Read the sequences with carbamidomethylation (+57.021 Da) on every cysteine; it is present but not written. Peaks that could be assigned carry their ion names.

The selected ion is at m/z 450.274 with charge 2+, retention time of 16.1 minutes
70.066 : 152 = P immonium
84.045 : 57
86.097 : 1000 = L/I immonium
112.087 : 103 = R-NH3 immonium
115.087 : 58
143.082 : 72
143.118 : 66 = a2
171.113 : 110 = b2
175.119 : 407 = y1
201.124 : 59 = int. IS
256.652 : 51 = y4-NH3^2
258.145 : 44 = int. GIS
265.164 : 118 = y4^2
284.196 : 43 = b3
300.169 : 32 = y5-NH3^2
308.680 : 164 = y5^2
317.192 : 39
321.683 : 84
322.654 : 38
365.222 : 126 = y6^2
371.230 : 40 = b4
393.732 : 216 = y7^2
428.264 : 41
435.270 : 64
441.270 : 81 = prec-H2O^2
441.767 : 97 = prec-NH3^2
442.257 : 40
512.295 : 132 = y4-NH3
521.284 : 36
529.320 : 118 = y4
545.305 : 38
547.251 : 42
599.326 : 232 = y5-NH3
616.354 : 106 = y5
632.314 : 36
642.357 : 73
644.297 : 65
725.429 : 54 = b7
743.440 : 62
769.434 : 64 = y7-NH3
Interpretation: LGISPTRR - confident, 99%
Mods: none; Matched intensity: 81%; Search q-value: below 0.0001; From protein: Integration host factor-like protein (Partial) putative coiled-coil domain (FRAAL5232, Q0RF83); Measured neutral mass: 898.533 Da; Residues the ladder does not order: P5-R7

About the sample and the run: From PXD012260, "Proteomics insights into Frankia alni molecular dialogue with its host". The sample under study is from Frankia alni ACN14a. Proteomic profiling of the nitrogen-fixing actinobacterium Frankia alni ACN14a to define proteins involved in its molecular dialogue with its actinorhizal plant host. Sample details: strain: ACN14a. Proteins were digested with trypsin. Source instrument: Q Exactive.